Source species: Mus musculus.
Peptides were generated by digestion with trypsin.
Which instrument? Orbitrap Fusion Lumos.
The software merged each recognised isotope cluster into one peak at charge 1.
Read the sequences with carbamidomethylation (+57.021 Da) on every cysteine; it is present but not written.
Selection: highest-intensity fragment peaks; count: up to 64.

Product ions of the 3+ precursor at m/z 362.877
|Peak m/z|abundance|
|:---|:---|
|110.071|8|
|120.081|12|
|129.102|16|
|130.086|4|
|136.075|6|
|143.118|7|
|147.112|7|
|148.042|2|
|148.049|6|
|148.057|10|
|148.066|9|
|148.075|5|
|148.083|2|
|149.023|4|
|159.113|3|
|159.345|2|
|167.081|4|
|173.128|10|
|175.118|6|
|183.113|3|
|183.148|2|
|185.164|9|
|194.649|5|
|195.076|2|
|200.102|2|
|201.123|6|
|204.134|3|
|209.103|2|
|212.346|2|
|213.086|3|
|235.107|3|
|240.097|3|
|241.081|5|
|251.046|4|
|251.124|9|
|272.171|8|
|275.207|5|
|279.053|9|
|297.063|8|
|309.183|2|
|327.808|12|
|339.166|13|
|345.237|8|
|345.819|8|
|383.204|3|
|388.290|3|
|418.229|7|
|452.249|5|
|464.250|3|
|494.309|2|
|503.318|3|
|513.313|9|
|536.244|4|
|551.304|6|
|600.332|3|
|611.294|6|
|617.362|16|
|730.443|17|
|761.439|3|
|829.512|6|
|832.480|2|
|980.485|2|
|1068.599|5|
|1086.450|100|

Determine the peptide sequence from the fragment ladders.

Precursor m/z 362.877, charge 3+, neutral mass 1085.609 Da.

y series (read from the C-terminus; start 19.018, water plus a proton):
y1 147.112: +128.094 = K
y2 275.207: +128.095 = K
y3 388.290: +113.083 = L/I
y4 503.318: +115.028 = D
y5 617.362: +114.044 = N
y6 730.443: +113.081 = L/I
y7 829.512: +99.069 = V
From the last y ion to the intact peptide (MH+): 257.10 = a gap consistent with A + W, or E + Q

The steps fix [257.10]VLNDLKK, where a mass stands for residues that they leave open. Any L could be I.

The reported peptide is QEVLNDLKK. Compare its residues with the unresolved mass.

QE weighs 257.101, for the gap of 257.10.
The whole peptide comes to 1085.608 Da, against 1085.609 measured.

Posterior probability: 99%
Peak annotations: {"129.102": "y1-H2O", "130.086": "y1-NH3", "147.112": "y1", "194.649": "y3++", "240.097": "b2-H2O", "241.081": "b2-NH3", "275.207": "y2", "309.183": "y5++", "339.166": "b3-H2O", "388.290": "y3", "452.249": "b4-H2O", "503.318": "y4", "600.332": "y5-NH3", "617.362": "y5", "730.443": "y6", "829.512": "y7"}